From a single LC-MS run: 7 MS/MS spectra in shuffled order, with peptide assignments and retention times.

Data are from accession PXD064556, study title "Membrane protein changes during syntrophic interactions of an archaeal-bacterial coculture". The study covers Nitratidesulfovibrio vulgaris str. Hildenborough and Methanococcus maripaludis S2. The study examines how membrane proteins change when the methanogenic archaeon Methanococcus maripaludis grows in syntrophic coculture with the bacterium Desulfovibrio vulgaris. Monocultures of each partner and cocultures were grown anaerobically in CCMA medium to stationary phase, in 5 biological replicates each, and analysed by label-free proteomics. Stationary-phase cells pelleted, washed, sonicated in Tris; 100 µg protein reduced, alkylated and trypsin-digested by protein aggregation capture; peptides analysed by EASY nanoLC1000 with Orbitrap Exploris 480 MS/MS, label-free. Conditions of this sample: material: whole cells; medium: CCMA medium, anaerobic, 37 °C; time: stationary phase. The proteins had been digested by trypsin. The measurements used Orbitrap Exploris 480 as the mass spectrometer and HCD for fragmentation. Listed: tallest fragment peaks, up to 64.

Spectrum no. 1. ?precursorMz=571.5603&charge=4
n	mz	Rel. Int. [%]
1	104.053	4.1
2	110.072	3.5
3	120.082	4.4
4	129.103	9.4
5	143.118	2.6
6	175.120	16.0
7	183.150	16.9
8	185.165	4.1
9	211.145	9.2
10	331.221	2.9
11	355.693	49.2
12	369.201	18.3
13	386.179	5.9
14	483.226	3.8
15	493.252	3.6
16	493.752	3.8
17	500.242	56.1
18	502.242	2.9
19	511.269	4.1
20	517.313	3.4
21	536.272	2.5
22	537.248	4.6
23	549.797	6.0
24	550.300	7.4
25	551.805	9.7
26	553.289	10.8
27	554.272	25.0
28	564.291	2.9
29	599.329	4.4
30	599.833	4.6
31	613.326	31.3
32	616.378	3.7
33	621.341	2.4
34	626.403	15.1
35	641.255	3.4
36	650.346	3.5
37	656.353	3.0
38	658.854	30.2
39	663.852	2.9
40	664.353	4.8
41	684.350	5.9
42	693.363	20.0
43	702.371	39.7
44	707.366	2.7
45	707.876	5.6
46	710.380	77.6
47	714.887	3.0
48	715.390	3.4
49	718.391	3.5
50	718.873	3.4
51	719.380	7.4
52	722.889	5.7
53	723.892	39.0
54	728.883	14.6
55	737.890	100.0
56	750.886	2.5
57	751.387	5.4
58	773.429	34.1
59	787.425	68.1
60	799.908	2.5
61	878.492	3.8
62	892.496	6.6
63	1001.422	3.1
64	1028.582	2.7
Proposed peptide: VLSRFDRLDVDSAVPLMGHR (0.99)
Explained peaks: imm M at 104.05, imm H at 110.07, imm F at 120.08, y1 at 175.12, int. PL-CO at 183.15, a2 at 185.17, int. PL at 211.15, y6++ at 355.69, y3 at 369.20, y4 at 500.24, b9++ at 551.81, y5 at 613.33, b11-NH3++ at 650.35, b11++ at 658.85, b12++ at 702.37, y6 at 710.38, b6 at 718.39, b13-H2O++ at 728.88, b13++ at 737.89, b14++ at 787.43, b16++ at 892.50
RT: 28.1 min

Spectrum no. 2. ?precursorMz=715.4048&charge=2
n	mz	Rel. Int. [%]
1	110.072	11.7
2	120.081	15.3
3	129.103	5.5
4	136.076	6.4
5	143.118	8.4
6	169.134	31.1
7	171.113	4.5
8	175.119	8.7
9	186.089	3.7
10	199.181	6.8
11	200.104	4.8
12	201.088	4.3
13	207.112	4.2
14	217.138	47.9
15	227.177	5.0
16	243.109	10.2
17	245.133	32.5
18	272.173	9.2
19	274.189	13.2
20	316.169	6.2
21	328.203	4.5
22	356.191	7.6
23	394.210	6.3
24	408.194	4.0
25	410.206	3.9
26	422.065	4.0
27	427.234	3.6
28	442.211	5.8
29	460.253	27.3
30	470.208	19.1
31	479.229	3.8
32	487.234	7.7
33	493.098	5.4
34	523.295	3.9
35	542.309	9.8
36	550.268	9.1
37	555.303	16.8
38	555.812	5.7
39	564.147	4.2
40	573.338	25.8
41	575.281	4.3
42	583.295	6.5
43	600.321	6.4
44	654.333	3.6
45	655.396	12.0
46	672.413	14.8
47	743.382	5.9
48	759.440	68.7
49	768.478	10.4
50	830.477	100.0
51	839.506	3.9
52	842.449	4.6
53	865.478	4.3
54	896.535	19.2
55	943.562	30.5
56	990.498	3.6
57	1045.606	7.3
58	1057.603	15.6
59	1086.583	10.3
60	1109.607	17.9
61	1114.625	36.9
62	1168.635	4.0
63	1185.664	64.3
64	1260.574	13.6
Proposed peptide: LMAGNLASVIGEVR (0.90)
Explained peaks: int. IG-CO at 143.12, int. IG at 171.11, y1 at 175.12, a2 at 217.14, int. AGN at 243.11, b2 at 245.13, y2 at 274.19, b3 at 316.17, int. AGNL at 356.19, y4 at 460.25, b5-NH3 at 470.21, b5 at 487.23, y5 at 573.34, b6-NH3 at 583.30, b6 at 600.32, b7-NH3 at 654.33, y6 at 672.41, y7 at 759.44, y8 at 830.48, y9 at 943.56, y10 at 1057.60, y11 at 1114.63, y12-NH3 at 1168.64, y12 at 1185.66
RT: 36.5 min

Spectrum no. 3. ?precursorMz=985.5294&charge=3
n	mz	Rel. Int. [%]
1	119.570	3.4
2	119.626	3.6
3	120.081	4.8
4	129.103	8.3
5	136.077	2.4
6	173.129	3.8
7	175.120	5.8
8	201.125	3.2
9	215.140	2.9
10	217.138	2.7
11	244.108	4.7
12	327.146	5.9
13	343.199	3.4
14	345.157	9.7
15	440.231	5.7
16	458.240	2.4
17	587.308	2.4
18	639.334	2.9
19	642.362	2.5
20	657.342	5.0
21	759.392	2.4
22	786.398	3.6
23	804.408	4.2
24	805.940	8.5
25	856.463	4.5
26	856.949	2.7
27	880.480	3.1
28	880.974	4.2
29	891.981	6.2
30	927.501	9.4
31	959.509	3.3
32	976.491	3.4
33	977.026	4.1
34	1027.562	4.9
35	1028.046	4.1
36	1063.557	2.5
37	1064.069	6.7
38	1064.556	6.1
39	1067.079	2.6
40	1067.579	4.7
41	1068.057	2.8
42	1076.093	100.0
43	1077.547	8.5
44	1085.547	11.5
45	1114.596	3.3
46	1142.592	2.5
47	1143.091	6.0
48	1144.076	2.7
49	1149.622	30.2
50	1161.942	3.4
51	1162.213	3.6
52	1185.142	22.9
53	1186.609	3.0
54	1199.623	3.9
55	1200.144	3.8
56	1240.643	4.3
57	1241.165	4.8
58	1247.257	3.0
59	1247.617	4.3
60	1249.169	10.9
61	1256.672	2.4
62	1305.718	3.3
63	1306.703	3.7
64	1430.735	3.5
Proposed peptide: GWTLQAFPSLAATPPEVIYNRPQLER (0.99)
Explained peaks: imm F at 120.08, imm Y at 136.08, int. SL-CO at 173.13, y1 at 175.12, int. SL at 201.13, int. TL at 215.14, b2 at 244.11, b3-H2O at 327.15, int. TLQ at 343.20, b3 at 345.16, b4-H2O at 440.23, b4 at 458.24, b6-H2O at 639.33, y5 at 642.36, b6 at 657.34, b7-H2O at 786.40, b7 at 804.41, y13++ at 805.94, y14++ at 856.46, y15++ at 891.98, y16++ at 927.50, y18++ at 1027.56, y19-H2O++ at 1067.08, y19-NH3++ at 1067.58, y19++ at 1076.09, y20++ at 1149.62, y21++ at 1185.14, y22-NH3++ at 1240.64, y22++ at 1249.17, y23++ at 1305.72
RT: 40.8 min

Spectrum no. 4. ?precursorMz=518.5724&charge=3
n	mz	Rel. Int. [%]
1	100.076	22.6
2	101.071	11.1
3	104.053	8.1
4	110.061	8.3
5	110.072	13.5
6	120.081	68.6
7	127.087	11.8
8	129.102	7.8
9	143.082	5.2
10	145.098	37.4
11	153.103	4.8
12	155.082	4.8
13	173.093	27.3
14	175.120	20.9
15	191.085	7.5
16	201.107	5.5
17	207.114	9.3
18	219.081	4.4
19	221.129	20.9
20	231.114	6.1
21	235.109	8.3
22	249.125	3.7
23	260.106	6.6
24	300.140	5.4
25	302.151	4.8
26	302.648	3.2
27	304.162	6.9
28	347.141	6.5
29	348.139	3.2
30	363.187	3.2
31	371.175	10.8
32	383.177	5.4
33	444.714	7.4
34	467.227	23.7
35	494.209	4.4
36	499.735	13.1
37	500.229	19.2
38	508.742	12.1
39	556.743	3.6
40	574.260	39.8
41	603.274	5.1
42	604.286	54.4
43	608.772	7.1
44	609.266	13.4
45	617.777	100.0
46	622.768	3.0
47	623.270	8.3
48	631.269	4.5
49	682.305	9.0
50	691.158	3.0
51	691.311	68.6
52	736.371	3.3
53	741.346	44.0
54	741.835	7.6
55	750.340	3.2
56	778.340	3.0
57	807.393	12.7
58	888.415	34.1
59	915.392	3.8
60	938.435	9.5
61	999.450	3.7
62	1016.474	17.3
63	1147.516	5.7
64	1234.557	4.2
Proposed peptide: ATFSMQFHHYER (0.99)
Explained peaks: imm Q at 101.07, imm M at 104.05, imm H at 110.07, imm F at 120.08, a2 at 145.10, b2-H2O at 155.08, b2 at 173.09, y1 at 175.12, int. SM-CO at 191.09, int. FS-CO at 207.11, int. SM at 219.08, int. TF-CO at 221.13, int. TF-H2O at 231.11, int. FS at 235.11, int. TF at 249.13, int. MQ at 260.11, b3-H2O at 302.15, y4++ at 302.65, y2 at 304.16, int. SMQ at 347.14, y5++ at 371.18, y6++ at 444.71, y3 at 467.23, int. FSMQ at 494.21, y7-H2O++ at 499.74, y7-NH3++ at 500.23, y7++ at 508.74, y8++ at 574.26, y4 at 604.29, y9-H2O++ at 608.77, y9-NH3++ at 609.27, y9++ at 617.78, y10-H2O++ at 682.31, y10++ at 691.31, y5 at 741.35, y11++ at 741.84, y6 at 888.42, y7-NH3 at 999.45, y7 at 1016.47, y8 at 1147.52, y9 at 1234.56
RT: 19.6 min

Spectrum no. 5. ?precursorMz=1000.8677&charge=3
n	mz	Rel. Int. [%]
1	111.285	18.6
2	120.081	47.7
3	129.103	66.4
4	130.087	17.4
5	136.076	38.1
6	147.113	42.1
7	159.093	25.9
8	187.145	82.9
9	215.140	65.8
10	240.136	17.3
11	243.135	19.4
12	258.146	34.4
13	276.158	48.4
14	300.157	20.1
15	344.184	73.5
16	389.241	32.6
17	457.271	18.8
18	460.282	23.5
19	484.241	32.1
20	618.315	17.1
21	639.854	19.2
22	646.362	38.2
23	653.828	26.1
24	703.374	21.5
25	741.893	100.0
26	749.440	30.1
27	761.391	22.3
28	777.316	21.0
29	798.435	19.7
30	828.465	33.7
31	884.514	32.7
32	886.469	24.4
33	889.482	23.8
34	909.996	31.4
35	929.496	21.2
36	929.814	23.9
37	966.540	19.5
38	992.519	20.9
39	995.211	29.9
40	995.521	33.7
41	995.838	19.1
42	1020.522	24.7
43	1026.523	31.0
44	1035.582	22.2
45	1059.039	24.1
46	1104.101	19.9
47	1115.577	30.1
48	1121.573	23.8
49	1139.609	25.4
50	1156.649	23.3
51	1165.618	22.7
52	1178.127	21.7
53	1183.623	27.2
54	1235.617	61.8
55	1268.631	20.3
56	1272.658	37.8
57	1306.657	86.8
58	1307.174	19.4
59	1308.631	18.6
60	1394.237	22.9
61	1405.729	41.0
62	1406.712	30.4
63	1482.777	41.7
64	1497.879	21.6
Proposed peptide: TIELGEKLDPSIADIVANTMKDWAIEK (0.99)
Explained peaks: y1-H2O at 129.10, y1-NH3 at 130.09, y1 at 147.11, imm W at 159.09, a2 at 187.15, b2 at 215.14, int. IE at 243.14, y2-H2O at 258.15, y2 at 276.16, int. ELG at 300.16, b3 at 344.18, y3 at 389.24, b4 at 457.27, y4 at 460.28, int. PSIAD at 484.24, y10++ at 618.32, b12-H2O++ at 639.85, y5 at 646.36, y11++ at 653.83, y12++ at 703.37, b14++ at 741.89, y6 at 761.39, b15++ at 798.44, b8 at 884.51, y24+++ at 886.47, y7 at 889.48, y18-H2O++ at 992.52, y8 at 1020.52, y19++ at 1059.04, y20++ at 1115.58, y9 at 1121.57, b11-H2O at 1165.62, b22++ at 1178.13, b11 at 1183.62, y10 at 1235.62, y23++ at 1272.66, y11 at 1306.66, y12 at 1405.73, b14 at 1482.78
RT: 51.9 min

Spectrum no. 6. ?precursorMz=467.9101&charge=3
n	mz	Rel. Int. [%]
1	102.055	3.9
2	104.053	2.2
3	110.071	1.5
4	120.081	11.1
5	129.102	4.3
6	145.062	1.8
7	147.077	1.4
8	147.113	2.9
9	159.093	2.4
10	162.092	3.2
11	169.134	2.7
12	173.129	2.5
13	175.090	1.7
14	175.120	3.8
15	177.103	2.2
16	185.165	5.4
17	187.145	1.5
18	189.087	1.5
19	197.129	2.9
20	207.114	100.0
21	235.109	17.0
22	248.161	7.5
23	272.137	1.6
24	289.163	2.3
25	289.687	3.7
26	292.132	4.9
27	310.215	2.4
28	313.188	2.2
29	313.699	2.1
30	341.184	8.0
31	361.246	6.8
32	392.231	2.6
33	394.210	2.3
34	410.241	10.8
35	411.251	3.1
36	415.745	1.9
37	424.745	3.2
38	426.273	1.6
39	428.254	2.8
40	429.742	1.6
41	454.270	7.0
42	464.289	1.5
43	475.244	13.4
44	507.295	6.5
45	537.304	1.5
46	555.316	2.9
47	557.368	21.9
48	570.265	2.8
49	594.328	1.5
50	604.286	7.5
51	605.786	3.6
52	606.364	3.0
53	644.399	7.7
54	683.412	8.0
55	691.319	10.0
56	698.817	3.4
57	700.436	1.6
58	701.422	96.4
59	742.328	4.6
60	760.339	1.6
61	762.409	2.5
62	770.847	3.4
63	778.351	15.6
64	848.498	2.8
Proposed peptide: EGKLPVSSEWNR (0.99)
Explained peaks: a1 at 102.06, imm W at 159.09, y1 at 175.12, y2-NH3 at 272.14, y2 at 289.16, b4-H2O at 410.24, b4 at 428.25, y3 at 475.24, b5-H2O at 507.30, y4 at 604.29, b6-H2O at 606.36, y5 at 691.32, y6-H2O at 760.34, y6 at 778.35
Probably mixed in: SFGSPVITK (2+, m/z 468.27): y1 at 147.11, b2 at 235.11, y2 at 248.16, b3 at 292.13, y3 at 361.25, y5 at 557.37, y6 at 644.40, y7 at 701.42
RT: 18.8 min

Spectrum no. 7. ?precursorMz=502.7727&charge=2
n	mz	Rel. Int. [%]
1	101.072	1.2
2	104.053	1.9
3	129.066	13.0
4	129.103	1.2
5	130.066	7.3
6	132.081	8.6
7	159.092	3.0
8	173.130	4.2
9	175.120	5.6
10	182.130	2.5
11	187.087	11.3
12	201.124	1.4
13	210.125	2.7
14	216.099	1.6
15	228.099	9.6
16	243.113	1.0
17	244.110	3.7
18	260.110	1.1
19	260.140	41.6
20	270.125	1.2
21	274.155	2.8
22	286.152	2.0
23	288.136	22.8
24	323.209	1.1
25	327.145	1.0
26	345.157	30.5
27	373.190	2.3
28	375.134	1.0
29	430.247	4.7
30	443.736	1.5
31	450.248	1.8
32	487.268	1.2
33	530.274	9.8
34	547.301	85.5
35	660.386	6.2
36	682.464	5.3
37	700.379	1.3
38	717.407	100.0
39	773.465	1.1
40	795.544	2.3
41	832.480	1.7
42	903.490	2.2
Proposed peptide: TWGIPFQR (0.99)
Explained peaks: imm Q at 101.07, imm W at 159.09, y1 at 175.12, int. WG at 244.11, a2 at 260.14, b2-H2O at 270.13, y4++ at 274.16, y2-NH3 at 286.15, b2 at 288.14, b3-H2O at 327.15, b3 at 345.16, int. PFQ at 373.19, y7-NH3++ at 443.74, y3 at 450.25, y4-NH3 at 530.27, y4 at 547.30, y5 at 660.39, y6-NH3 at 700.38, y6 at 717.41, y7 at 903.49
RT: 31.5 min